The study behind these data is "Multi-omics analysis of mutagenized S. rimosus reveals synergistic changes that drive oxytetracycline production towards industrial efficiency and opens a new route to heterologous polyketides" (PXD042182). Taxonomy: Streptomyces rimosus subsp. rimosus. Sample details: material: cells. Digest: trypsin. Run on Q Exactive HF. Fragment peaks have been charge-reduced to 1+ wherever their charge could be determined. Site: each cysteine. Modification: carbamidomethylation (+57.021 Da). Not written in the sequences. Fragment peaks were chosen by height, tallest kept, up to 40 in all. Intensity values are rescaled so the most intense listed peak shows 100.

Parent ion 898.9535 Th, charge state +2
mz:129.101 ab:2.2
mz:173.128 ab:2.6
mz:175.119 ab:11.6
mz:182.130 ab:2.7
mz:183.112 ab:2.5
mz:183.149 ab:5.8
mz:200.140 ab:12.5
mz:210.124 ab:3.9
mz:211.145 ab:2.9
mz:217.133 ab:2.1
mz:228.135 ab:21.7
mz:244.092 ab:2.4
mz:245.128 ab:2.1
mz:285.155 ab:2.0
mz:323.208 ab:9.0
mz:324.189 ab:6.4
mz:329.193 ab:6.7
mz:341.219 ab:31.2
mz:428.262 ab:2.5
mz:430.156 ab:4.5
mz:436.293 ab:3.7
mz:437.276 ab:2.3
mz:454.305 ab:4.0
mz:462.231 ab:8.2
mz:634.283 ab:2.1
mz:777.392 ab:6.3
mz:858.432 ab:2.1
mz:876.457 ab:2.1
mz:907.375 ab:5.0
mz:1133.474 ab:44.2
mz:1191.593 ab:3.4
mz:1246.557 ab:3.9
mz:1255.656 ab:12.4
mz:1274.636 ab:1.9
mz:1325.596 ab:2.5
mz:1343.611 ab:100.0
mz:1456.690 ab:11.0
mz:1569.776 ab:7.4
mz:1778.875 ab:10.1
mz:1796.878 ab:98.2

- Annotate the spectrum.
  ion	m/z
y1	175.12
int(LP-CO)	183.15
a2	200.14
b2-H2O	210.12
int(LP)	211.15
b2	228.14
int(GEG)	244.09
b3-H2O	323.21
b3-NH3	324.19
b3	341.22
b4-H2O	436.29
b4-NH3	437.28
b4	454.31
y4	462.23
y6	634.28
y9	907.38
y11	1133.47
y12	1246.56
y13-H2O	1325.60
y13	1343.61
y14	1456.69
y15	1569.78

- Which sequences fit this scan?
  QVLLPLPESGEGDATDR (prob. 0.99)

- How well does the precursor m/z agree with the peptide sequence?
  The error is -1.5 ppm relative to the theoretical m/z of 898.9549.

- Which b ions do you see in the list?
  b2, b3 and b4.

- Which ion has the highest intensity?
  m/z 1343.611 is y13: the last 13 residues (PLPESGEGDATDR), charge 1+.